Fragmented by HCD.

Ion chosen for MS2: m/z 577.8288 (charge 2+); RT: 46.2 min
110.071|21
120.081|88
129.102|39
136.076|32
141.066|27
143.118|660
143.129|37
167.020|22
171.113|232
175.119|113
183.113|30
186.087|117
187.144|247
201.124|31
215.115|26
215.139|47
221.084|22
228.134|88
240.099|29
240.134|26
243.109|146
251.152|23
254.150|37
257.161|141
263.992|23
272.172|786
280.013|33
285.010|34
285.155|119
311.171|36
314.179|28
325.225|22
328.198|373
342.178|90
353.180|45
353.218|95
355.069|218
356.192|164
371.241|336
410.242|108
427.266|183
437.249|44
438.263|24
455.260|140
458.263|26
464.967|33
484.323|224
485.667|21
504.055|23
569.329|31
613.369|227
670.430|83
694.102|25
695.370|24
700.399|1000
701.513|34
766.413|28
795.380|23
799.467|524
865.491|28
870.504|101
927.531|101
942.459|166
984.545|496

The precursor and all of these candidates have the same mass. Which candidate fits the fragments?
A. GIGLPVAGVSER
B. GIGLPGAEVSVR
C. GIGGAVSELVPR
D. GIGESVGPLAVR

Option C, GIGGAVSELVPR.

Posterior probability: 0.99
Ion assignments: 143.118 -> a2+; 171.113 -> b2+; 175.119 -> y1+; 186.087 -> int GGA; 228.134 -> b3+; 257.161 -> a4+; 272.172 -> y2+; 285.155 -> b4+; 328.198 -> a5+; 356.192 -> b5+; 371.241 -> y3+; 427.266 -> a6+; 437.249 -> b6-H2O+; 455.260 -> b6+; 484.323 -> y4+; 613.369 -> y5+; 700.399 -> y6+; 766.413 -> b9-H2O+; 799.467 -> y7+; 870.504 -> y8+; 927.531 -> y9+; 984.545 -> y10+